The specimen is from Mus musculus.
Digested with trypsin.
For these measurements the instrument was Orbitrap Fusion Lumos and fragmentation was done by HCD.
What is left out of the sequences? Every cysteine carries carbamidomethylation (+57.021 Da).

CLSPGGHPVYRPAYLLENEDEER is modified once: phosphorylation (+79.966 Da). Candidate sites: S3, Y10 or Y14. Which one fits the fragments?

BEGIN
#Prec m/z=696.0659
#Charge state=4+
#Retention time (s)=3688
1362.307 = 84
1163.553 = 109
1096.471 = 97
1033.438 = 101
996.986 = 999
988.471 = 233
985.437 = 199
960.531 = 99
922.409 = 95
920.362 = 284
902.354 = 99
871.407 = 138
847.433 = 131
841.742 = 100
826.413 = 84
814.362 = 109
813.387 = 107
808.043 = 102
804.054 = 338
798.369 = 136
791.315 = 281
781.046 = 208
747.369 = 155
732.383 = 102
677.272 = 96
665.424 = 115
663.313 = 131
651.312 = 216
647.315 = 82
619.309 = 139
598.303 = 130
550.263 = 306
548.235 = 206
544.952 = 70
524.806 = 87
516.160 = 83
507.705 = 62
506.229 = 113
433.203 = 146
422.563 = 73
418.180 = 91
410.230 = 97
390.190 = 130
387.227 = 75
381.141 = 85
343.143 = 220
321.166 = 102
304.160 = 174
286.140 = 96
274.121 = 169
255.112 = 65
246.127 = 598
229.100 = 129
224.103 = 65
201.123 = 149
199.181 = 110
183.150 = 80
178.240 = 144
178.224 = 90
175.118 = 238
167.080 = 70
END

The modification lies on S3, hence CLS[Phospho]PGGHPVYRPAYLLENEDEER. Compatible with y20+++ at 781.046 and y16++ at 996.986: S3. Not compatible: Y10. The fragment evidence, y20+++ at 781.046 and y16++ at 996.986, agrees with S3 but not with Y14.

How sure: 0.99
Ions assigned:
175.118	y1+
246.127	a2+
274.121	b2+
304.160	y2+
343.143	b3-H3PO4+
433.203	y3+
548.235	y4+
677.272	y5+
781.046	y20+++
791.315	y6+
902.354	y7-H2O+
920.362	y7+
988.471	y16-NH3++
996.986	y16++
1033.438	y8+